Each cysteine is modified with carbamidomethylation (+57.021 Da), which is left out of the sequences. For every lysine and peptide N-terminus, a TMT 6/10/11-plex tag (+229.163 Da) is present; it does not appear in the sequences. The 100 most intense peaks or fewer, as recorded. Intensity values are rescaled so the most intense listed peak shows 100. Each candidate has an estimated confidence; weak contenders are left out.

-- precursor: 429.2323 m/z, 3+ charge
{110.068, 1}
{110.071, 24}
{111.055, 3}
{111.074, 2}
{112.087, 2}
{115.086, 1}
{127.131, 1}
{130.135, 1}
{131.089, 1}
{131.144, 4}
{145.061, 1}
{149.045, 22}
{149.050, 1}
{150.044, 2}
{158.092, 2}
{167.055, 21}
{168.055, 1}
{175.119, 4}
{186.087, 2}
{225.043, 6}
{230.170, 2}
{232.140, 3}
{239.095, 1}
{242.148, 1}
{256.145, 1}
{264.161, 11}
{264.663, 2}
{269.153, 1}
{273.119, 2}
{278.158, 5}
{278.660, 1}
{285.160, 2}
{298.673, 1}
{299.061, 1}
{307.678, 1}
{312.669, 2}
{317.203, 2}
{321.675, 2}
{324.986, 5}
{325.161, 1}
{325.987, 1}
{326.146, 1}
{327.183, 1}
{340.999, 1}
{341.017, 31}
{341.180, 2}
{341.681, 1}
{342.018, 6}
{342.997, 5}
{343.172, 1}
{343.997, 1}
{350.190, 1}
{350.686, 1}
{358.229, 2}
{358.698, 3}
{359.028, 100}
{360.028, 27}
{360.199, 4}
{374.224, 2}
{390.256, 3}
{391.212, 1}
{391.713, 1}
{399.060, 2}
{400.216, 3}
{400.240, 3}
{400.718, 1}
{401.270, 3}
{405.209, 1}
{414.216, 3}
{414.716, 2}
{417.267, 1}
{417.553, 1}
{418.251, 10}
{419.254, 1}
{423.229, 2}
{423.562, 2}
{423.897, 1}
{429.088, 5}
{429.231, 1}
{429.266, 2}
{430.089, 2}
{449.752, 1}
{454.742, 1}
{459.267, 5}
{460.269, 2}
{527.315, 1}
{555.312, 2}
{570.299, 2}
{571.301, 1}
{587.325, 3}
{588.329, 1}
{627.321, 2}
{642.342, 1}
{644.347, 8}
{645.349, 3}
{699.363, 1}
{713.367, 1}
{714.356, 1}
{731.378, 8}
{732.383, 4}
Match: STHSGQVQGR
Conf.: firm, 99%
PTMs: only the fixed ones; Formula: C49[13C]4H89N18[15N]O18; Calculated monoisotopic mass: 1284.6738 Da; Cleavages seen: 9 of 9; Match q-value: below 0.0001; Taxon: Mus musculus
Peak annotations: 110.071 -> imm(H) | 111.074 -> imm(H) 13C | 112.087 -> imm(R-NH3) | 127.131 -> reporter | 130.135 -> reporter | 131.144 -> reporter | 158.092 -> y1-NH3 | 175.119 -> y1 | 230.170 -> whole tag | 232.140 -> y2 | 269.153 -> b3-H2O²⁺ | 273.119 -> internal-SGQ | 278.158 -> b3²⁺ | 278.660 -> b3²⁺ 13C | 312.669 -> b4-H2O²⁺ | 317.203 -> b1 | 321.675 -> b4²⁺ | 326.146 -> internal-THS | 341.180 -> b5-H2O²⁺ | 341.681 -> b5-H2O²⁺ 13C | 343.172 -> y3-NH3 | 360.199 -> y3 | 390.256 -> a2 | 400.240 -> b2-H2O | 405.209 -> b6-H2O²⁺ | 414.216 -> b6²⁺ | 414.716 -> b6²⁺ 13C | 418.251 -> b2 | 419.254 -> b2 13C | 423.229 -> p-H2O³⁺ | 423.562 -> p-H2O³⁺ 13C | 423.897 -> p-H2O³⁺ 13C2 | 429.231 -> p³⁺ | 454.742 -> b7-H2O²⁺ | 459.267 -> y4 | 460.269 -> y4 13C | 527.315 -> a3 | 555.312 -> b3 | 570.299 -> y5-NH3 | 571.301 -> y5-NH3 13C | 587.325 -> y5 | 588.329 -> y5 13C | 627.321 -> y6-NH3 | 642.342 -> b4 | 644.347 -> y6 | 645.349 -> y6 13C | 699.363 -> b5 | 713.367 -> y7-H2O | 714.356 -> y7-NH3 | 731.378 -> y7 | 732.383 -> y7 13C

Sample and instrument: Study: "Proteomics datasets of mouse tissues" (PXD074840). Source species: Mus musculus. Sample details: strain: C57BL/6N; sex: male and female mixed in TMT set. Digestion of the proteins employed trypsin. The measurements used Orbitrap Exploris 240 as the mass spectrometer and HCD for fragmentation.